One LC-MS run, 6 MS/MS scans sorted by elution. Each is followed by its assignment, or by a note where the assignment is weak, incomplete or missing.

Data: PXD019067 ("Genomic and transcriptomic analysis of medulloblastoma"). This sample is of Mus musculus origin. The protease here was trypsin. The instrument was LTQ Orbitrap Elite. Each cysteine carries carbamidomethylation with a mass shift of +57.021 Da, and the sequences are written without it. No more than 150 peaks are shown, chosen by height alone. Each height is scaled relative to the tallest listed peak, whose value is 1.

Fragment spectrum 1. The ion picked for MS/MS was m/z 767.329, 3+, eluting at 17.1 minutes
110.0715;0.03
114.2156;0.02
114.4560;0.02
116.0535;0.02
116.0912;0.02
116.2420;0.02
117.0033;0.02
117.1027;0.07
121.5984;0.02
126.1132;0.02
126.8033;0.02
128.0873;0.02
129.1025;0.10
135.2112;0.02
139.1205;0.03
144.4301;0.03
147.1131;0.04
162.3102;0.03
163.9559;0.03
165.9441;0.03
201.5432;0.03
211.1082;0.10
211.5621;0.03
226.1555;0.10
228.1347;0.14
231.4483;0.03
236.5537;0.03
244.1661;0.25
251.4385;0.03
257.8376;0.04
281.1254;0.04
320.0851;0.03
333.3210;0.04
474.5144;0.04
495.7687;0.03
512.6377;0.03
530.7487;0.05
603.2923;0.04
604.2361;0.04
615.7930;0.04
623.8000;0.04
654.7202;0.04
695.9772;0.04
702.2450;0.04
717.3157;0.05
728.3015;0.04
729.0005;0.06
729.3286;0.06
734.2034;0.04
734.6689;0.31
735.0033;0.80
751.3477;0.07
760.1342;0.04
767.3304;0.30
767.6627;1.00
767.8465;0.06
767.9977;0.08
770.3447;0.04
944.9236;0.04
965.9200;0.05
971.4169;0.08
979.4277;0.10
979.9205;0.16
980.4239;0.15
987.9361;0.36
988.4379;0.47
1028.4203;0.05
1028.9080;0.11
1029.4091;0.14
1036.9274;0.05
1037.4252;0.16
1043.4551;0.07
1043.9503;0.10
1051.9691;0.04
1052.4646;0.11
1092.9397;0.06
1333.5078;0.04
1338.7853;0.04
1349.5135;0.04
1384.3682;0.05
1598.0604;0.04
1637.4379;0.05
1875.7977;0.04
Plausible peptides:
  VQSQEETRS(ph)DEEDRASEPK, possible, 50%
  VQSQEET(ph)RSDEEDRASEPK, unlikely, 25%
  VQSQEETRSDEEDRAS(ph)EPK, unlikely, 5%
  VQS(ph)QEETRSDEEDRASEPK, unlikely, 5%
These differ only in where the modification sits.
Ions assigned (best match): 988.4379 = y(17)-H3PO4++ M+1, 987.9361 = y(17)-H3PO4++, 734.6689 = precursor-H3PO4+++, 767.3304 = precursor+++, 244.1661 = y(2)+, 979.9205 = b(17)-H3PO4++, 980.4239 = b(17)-H3PO4++ M+1, 228.1347 = b(2)+, 1029.4091 = b(17)++ M+1, 1028.9080 = b(17)++, 129.1025 = y(1)-H2O+, 226.1555 = y(2)-H2O+, 211.1082 = b(2)-NH3+, 751.3477 = y(13)-H3PO4++, 530.7487 = y(9)++, 1028.4203 = y(17)-NH3++, 1036.9274 = y(17)++, 147.1131 = y(1)+, 1051.9691 = y(18)-H3PO4++

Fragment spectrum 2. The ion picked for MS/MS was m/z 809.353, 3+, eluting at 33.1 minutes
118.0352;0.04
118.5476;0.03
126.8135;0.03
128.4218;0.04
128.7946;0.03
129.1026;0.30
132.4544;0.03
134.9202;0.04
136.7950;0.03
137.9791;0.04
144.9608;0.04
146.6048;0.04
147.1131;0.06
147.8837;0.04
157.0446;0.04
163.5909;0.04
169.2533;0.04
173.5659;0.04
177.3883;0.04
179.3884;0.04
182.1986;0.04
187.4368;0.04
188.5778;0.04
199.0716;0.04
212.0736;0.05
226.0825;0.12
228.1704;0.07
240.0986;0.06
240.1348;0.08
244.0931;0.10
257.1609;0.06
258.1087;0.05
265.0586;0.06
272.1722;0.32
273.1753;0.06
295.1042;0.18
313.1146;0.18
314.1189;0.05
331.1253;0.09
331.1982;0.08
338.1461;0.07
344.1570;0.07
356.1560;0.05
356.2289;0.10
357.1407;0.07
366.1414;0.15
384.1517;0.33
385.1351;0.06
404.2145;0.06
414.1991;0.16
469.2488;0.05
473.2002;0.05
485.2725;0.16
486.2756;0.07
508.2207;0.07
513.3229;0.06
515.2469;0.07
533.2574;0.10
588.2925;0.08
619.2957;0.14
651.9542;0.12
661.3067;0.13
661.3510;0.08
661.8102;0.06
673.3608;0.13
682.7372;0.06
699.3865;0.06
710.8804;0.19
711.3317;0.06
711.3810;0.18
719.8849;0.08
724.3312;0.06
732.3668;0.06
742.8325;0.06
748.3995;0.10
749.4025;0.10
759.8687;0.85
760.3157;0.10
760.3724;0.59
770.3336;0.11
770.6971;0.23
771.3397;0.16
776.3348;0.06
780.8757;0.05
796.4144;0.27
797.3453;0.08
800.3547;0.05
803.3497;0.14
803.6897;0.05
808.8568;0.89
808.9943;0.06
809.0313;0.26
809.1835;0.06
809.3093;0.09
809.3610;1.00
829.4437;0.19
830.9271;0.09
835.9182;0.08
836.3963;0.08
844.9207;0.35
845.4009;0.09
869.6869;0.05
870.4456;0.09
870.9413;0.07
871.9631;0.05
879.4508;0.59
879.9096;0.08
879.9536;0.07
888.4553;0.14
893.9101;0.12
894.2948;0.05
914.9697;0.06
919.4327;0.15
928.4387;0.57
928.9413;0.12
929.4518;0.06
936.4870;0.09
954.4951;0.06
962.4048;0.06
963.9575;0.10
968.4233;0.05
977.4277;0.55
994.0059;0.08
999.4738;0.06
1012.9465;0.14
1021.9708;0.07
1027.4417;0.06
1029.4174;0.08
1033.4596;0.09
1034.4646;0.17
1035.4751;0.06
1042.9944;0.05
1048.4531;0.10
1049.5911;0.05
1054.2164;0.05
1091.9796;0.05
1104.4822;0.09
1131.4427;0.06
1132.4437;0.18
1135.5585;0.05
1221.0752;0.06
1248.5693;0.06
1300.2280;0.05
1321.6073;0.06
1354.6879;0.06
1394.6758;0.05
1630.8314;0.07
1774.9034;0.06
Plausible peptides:
  ENSAAPS(ph)PGRPQSAS(ph)PAKEEQK, likely, 75%
  ENSAAPS(ph)PGRPQS(ph)ASPAKEEQK, unlikely, 20%
These differ only in where the modification sits.
Ions assigned (best match): 928.4387 = y(17)-H3PO4++, 977.4277 = y(17)++, 384.1517 = b(4)-H2O+, 129.1026 = y(1)-H2O+, 796.4144 = y(15)-H3PO4++, 829.4437 = y(7)+, 313.1146 = b(3)-H2O+, 1012.9465 = y(18)++, 803.3497 = precursor-H2O+++, 928.9413 = y(17)-H3PO4++ M+1, 226.0825 = b(2)-H2O+, 963.9575 = y(18)-H3PO4++, 244.0931 = b(2)+, 533.2574 = y(4)+, 845.4009 = y(15)++, 331.1253 = b(3)+, 240.1348 = internal AAP, 1029.4174 = b(10)-H2O+, 661.3510 = y(5)+, 879.9096 = y(16)-H3PO4++, 836.3963 = y(15)-H2O++, 344.1570 = internal NSAA, 515.2469 = y(4)-H2O+, 404.2145 = y(3)+, 257.1609 = y(2)-H2O+, 147.1131 = y(1)+, 999.4738 = y(19)-H3PO4++, 385.1351 = b(4)-NH3+, 314.1189 = b(3)-H2O+ M+1, 968.4233 = y(17)-H2O++, 1042.9944 = y(20)-H3PO4++, 803.6897 = precursor-H2O+++ M+1, 469.2488 = internal RPQS, 473.2002 = b(5)+, 1091.9796 = y(20)++

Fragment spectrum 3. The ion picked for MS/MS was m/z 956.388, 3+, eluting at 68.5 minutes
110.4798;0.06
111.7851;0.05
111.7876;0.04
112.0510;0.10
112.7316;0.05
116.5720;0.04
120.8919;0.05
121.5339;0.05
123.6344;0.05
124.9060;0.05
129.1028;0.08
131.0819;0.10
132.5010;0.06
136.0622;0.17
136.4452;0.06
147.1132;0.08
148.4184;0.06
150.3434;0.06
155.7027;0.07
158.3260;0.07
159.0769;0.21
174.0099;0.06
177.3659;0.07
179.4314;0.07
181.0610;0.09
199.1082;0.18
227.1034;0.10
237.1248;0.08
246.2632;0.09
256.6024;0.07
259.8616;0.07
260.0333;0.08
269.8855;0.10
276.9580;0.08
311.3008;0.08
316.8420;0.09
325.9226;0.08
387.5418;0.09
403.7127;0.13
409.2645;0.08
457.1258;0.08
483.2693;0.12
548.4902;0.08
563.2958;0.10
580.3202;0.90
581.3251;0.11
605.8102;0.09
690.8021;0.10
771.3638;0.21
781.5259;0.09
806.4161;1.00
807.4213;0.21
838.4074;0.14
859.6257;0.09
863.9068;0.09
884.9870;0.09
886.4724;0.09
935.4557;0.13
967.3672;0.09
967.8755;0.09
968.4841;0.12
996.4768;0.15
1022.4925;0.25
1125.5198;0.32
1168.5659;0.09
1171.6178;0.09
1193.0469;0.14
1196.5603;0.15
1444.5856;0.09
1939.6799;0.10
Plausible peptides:
  SAEPTREPGAEAES(ph)GS(ph)ESEPEPGPGPR, probable, 90%
Ions assigned: 806.4161 = y(8)+, 580.3202 = y(6)+, 1125.5198 = b(11)+, 1022.4925 = y(10)+, 159.0769 = b(2)+, 771.3638 = b(7)+, 807.4213 = y(8)+ M+1, 199.1082 = internal PT, 1196.5603 = b(12)+, 996.4768 = b(10)+, 403.7127 = y(8)++, 935.4557 = y(9)+, 968.4841 = a(10)+, 483.2693 = y(5)+, 581.3251 = y(6)+ M+1, 563.2958 = y(6)-NH3+, 131.0819 = a(2)+, 227.1034 = internal EP, 1444.5856 = y(14)-H3PO4+, 1168.5659 = a(12)+

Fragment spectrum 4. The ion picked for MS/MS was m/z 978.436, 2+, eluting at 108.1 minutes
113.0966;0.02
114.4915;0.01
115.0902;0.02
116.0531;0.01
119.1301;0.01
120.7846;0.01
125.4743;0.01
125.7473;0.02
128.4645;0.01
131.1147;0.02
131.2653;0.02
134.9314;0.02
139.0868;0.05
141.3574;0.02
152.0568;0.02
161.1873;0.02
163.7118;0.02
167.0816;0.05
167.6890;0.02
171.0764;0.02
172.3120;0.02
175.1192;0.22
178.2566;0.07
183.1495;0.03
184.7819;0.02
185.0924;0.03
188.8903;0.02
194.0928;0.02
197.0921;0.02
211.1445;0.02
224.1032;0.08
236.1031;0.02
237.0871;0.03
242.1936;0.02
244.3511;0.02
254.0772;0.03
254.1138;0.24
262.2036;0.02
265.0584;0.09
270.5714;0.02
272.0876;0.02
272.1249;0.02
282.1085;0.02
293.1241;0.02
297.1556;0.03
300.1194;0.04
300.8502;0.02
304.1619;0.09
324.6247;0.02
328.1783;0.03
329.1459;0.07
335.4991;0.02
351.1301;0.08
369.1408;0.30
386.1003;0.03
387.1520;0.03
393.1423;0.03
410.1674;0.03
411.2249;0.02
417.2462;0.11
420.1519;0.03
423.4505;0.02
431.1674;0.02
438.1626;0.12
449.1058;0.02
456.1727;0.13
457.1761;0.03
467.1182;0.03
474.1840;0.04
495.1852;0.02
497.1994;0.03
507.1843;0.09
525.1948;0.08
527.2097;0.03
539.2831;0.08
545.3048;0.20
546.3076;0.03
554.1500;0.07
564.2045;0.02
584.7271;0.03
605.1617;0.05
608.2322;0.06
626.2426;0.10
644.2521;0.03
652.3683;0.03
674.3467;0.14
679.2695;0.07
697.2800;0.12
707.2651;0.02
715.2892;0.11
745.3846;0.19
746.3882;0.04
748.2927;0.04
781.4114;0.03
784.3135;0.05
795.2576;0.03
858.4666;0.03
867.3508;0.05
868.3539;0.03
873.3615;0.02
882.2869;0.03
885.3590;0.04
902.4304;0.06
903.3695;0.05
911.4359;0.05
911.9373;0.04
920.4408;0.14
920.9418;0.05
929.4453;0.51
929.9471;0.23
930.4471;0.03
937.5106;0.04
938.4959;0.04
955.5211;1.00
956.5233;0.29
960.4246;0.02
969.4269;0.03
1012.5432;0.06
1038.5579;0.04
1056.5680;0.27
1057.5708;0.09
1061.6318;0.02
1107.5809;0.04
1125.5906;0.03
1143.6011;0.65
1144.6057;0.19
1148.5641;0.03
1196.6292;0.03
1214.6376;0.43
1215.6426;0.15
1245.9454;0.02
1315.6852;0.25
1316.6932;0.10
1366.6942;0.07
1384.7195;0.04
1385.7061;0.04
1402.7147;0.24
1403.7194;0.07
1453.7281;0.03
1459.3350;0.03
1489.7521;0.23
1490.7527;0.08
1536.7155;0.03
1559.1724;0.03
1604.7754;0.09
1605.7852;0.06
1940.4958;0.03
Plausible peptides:
  S(ph)PSDSSTASTPIAEQIER, probable, 85%
  SPS(ph)DSSTASTPIAEQIER, unlikely, 15%
These differ only in where the modification sits.
Ions assigned (best match): 955.5211 = y(8)+, 1143.6011 = y(10)+, 929.4453 = precursor-H3PO4++, 1214.6376 = y(11)+, 369.1408 = b(4)-H3PO4+, 956.5233 = y(8)+ M+1, 1056.5680 = y(9)+, 1315.6852 = y(12)+, 1402.7147 = y(13)+, 254.1138 = b(3)-H3PO4+, 1489.7521 = y(14)+, 929.9471 = precursor-H3PO4++ M+1, 175.1192 = y(1)+, 545.3048 = y(4)+, 745.3846 = y(6)+, 1144.6057 = y(10)+ M+1, 1215.6426 = y(11)+ M+1, 674.3467 = y(5)+, 456.1727 = b(5)-H3PO4+, 715.2892 = b(8)-H3PO4+, 417.2462 = y(3)+, 1316.6932 = y(12)+ M+1, 265.0584 = b(2)+, 1604.7754 = y(15)+, 1057.5708 = y(9)+ M+1, 304.1619 = y(2)+, 1490.7527 = y(14)+ M+1, 539.2831 = internal PIAEQ, 1403.7194 = y(13)+ M+1, 329.1459 = internal AEQ, 554.1500 = b(5)+, 1605.7852 = y(15)+ M+1, 903.3695 = b(10)-H3PO4+, 167.0816 = b(2)-H3PO4+, 746.3882 = y(6)+ M+1, 938.4959 = y(8)-NH3+, 1038.5579 = y(9)-H2O+, 300.1194 = internal PSD, 474.1840 = internal PSDSS, 937.5106 = y(8)-H2O+, 1384.7195 = y(13)-H2O+, 882.2869 = b(9)-H2O+, 546.3076 = y(4)+ M+1, 467.1182 = b(4)+, 1196.6292 = y(11)-H2O+, 457.1761 = b(5)-H3PO4+ M+1, 652.3683 = internal PIAEQI, 930.4471 = precursor-H3PO4++ M+2, 644.2521 = b(7)-H3PO4+, 858.4666 = y(7)+, 183.1495 = internal PI-CO, 1125.5906 = y(10)-H2O+, 387.1520 = internal PSDS, 795.2576 = b(8)-H2O+, 969.4269 = precursor-H2O++, 185.0924 = internal PS, 211.1445 = internal PI, 411.2249 = internal PIAE, 449.1058 = b(4)-H2O+, 282.1085 = internal PSD-H2O

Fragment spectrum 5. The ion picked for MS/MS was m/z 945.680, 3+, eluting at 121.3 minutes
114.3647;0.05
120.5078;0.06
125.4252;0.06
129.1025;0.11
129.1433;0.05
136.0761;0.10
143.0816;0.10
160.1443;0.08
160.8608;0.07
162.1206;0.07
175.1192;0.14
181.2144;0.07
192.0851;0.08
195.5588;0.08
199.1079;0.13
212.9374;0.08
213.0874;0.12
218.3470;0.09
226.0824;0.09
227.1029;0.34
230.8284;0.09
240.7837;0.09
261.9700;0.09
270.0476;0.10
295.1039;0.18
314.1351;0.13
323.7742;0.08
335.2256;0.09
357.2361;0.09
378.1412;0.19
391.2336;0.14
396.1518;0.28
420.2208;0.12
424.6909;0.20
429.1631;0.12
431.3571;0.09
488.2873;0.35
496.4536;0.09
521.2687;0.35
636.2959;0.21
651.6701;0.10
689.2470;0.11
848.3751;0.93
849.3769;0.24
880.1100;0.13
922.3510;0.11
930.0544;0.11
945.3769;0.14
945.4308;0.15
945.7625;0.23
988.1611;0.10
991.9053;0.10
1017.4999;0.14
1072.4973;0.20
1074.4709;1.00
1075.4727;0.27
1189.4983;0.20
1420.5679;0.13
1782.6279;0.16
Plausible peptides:
  (pyro)-QNS(ph)TPESDYDNTACDPEPDDTGSTR, possible, 55%
  (pyro)-QNST(ph)PESDYDNTACDPEPDDTGSTR, unlikely, 20%
  (pyro)-QNSTPESDY(ph)DNTACDPEPDDTGSTR, unlikely, 10%
These differ only in where the modification sits.
Ions assigned (best match): 1074.4709 = y(10)+, 848.3751 = y(8)+, 521.2687 = y(5)+, 227.1029 = internal PE, 396.1518 = b(4)-H3PO4+, 1075.4727 = y(10)+ M+1, 849.3769 = y(8)+ M+1, 636.2959 = y(6)+, 1189.4983 = y(11)+, 424.6909 = y(8)++, 295.1039 = b(3)-H3PO4+, 175.1192 = y(1)+, 199.1079 = internal TP, 1420.5679 = y(13)+, 314.1351 = internal PES, 429.1631 = internal PESD, 213.0874 = internal DP, 420.2208 = y(4)+, 136.0761 = imm(Y), 226.0824 = b(2)+

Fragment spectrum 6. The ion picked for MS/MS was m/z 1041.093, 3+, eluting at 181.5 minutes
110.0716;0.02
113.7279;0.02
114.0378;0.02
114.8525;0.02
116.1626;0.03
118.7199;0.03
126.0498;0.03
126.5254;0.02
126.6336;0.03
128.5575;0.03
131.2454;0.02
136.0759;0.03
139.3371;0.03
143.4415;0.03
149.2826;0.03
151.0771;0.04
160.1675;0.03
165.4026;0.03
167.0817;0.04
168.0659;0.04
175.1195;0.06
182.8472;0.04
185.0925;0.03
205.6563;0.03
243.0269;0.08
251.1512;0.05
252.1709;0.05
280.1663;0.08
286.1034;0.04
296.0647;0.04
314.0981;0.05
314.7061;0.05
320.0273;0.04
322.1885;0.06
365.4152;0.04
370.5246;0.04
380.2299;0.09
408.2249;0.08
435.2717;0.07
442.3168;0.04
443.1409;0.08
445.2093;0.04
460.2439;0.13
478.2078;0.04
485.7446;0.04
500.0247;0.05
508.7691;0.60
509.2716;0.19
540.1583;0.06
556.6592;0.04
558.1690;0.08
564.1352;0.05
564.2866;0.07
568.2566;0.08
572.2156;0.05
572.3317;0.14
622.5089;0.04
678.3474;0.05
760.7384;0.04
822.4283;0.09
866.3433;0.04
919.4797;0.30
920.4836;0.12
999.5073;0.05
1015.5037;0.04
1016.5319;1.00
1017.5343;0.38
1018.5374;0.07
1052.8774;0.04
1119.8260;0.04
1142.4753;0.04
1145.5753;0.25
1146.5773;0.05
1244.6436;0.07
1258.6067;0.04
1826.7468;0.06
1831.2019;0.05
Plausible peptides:
  AGS(ph)PLCNSNLQDS(ph)EEDVEPPSYHLFR, possible, 50%
  AGS(ph)PLCNS(ph)NLQDSEEDVEPPSYHLFR, possible, 40%
These differ only in where the modification sits.
Ions assigned (best match): 1016.5319 = y(8)+, 508.7691 = y(8)++, 1017.5343 = y(8)+ M+1, 919.4797 = y(7)+, 1145.5753 = y(9)+, 509.2716 = y(8)++ M+1, 572.3317 = y(4)+, 460.2439 = y(7)++, 920.4836 = y(7)+ M+1, 822.4283 = y(6)+, 568.2566 = b(6)-H3PO4+, 408.2249 = b(5)-H3PO4+, 564.2866 = y(9)-H2O++, 1244.6436 = y(10)+, 435.2717 = y(3)+, 1018.5374 = y(8)+ M+2, 175.1195 = y(1)+, 322.1885 = y(2)+, 999.5073 = y(8)-NH3+, 1146.5773 = y(9)+ M+1, 251.1512 = internal HL, 296.0647 = b(3)+, 445.2093 = internal PPSY, 167.0817 = internal PS-H2O, 185.0925 = internal PS, 136.0759 = imm(Y), 110.0716 = imm(H)